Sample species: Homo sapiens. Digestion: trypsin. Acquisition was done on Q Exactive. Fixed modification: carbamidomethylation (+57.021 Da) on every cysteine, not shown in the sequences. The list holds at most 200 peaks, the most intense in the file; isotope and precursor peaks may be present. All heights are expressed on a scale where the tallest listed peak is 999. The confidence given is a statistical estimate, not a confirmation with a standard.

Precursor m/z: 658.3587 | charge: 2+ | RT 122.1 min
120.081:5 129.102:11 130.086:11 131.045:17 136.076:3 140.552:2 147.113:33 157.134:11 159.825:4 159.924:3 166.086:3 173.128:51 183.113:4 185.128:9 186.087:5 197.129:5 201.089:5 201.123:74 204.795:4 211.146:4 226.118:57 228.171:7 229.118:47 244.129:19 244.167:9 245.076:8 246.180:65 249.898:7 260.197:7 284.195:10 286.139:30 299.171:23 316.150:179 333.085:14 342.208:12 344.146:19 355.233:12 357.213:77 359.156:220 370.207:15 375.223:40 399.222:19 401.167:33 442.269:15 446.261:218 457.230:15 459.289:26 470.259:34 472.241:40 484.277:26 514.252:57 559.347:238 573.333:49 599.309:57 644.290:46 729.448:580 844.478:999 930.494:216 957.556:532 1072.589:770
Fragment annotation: 147.113 y1 +K; 246.180 y2 +V; 375.223 y3 +E; 446.261 y4 +A; 559.347 y5 +I; 729.448 y7 +GI; 844.478 y8 +D; 957.556 y9 +L; 1072.589 y10 +D; 131.045 b1 +(carb)-S; 244.129 b2 +L; 359.156 b3 +D; 472.241 b4 +L; 644.290 b6 +DG; 129.102 y1-H2O; 130.086 y1-NH3; 228.171 y2-H2O; 357.213 y3-H2O; 226.118 b2-H2O; 157.134 int. IA-CO; 185.128 int. IA; 201.089 int. AE; 201.123 int. LD-CO; 229.118 int. LD; 284.195 int. GII; 286.139 int. LDG; 344.146 int. DLD; 355.233 int. GIIA; 399.222 int. LDGI; 401.167 int. DLDG; 457.230 int. LDLD
Shortlist:
* (carb)-SLDLDGIIAEVK - good
Molecular formula: C57H98N14O21
Protein: Keratin, type II cytoskeletal 7 (KRT7, P08729)
Residues: 254-265
Stretches of unproven order: none